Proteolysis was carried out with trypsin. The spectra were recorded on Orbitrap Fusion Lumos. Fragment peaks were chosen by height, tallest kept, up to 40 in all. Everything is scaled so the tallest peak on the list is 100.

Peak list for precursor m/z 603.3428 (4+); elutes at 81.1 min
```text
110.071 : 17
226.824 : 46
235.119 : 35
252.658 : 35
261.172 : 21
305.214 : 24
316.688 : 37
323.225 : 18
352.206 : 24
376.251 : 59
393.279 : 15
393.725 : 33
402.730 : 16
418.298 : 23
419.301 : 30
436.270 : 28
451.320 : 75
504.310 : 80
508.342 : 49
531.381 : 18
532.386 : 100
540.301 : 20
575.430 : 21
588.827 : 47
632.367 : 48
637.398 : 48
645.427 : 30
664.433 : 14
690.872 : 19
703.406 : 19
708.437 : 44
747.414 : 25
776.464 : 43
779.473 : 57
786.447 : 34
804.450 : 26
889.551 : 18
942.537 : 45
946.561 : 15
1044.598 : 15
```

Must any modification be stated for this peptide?
Yes, specifically a TMTpro tag on the N-terminus and a TMTpro tag on K16.

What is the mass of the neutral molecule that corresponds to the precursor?
It is 2409.342 Da, since (m/z − 1.00728) × 4 gives that value.

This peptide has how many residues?
16 residues.

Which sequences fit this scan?
(+304.21)-AQQATLLGFPHYAAWK(+304.21) - 99%

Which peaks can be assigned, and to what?
110.07 = immonium H | 235.12 = int(PH) | 305.21 = whole tag | 376.25 = b1+ | 451.32 = y1+ | 504.31 = b2+ | 540.30 = y6++ | 588.83 = y7++ | 632.37 = b3+ | 637.40 = y2+ | 690.87 = y9++ | 703.41 = b4+ | 708.44 = y3+ | 747.41 = y10++ | 779.47 = y4+ | 786.45 = b5-H2O+ | 804.45 = b5+ | 942.54 = y5+
Likely also present: (+304.21)-NILMIGPTGVGK(+304.21) [z=3] - 508.34 = y2+ | 645.43 = b3+ | 664.43 = y4+ | 776.46 = b4+ | 889.55 = b5+